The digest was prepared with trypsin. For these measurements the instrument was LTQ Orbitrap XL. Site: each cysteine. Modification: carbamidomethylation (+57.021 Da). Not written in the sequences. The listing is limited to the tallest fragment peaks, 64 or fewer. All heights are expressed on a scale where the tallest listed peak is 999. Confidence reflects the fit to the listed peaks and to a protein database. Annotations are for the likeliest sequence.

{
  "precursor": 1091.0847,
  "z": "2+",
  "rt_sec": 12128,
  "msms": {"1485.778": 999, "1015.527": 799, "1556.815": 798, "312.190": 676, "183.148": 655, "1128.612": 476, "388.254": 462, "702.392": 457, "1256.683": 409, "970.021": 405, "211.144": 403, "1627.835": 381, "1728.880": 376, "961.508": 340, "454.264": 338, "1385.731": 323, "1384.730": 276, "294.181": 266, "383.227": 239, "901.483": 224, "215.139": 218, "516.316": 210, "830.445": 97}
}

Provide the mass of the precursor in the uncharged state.
By the relation M = (m/z − 1.00728) × 2, M is 2180.155 Da.

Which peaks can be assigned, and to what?
183.148 (int. IP-CO) | 211.144 (int. IP) | 215.139 (a2) | 312.190 (a3) | 383.227 (int. PITA) | 388.254 (y4) | 454.264 (int. PITAA) | 516.316 (y5) | 702.392 (y6) | 830.445 (y7) | 901.483 (y8) | 961.508 (y18-NH3^2) | 970.021 (y18^2) | 1015.527 (y9) | 1128.612 (y10) | 1256.683 (y11) | 1384.730 (y12) | 1385.731 (y12+i) | 1485.778 (y13) | 1556.815 (y14) | 1627.835 (y15) | 1728.880 (y16)

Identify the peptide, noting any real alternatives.
EIPITAATQQLNAQWQGALK
Confidence: near certain, 99%

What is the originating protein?
Cytochrome C (PP_1659, Q88MB5), residues 332 to 351.

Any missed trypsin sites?
No missed sites.

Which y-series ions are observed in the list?
y4, y5, y6, y7, y8, y9, y10, y11, y12, y13, y14, y15, y16 and y18.

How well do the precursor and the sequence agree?
The calculated m/z equals 1091.0868; accordingly, the error equals -1.9 ppm.